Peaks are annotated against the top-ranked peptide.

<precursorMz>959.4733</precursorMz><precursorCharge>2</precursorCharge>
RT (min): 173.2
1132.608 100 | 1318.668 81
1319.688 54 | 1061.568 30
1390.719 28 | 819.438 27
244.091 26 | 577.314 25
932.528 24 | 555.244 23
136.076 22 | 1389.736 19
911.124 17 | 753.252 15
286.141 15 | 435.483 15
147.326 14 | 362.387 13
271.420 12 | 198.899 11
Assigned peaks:
y5: 577.314
y7: 819.438
y8: 932.528
y9: 1061.568
y10: 1132.608
y12: 1389.736
b3: 286.141
int. NE: 244.091
Possible peptides: {"DGLNEAWAELLELMGTR": 0.99}
Modified residues: none
Calculated mass: 1916.9302 Da
Precursor error: +1.0 ppm
Bond coverage: 7 of 16
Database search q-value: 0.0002
Taxon: Mus musculus

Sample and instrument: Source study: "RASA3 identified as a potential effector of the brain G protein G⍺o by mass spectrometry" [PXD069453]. The sample originates from Mus musculus. Sample conditions: material: whole brain lysate immunoprecipitate; treatment: control IgG IP; extract: gel plug in-gel tryptic digest. Digest: trypsin. These are HCD spectra acquired on Q Exactive Plus.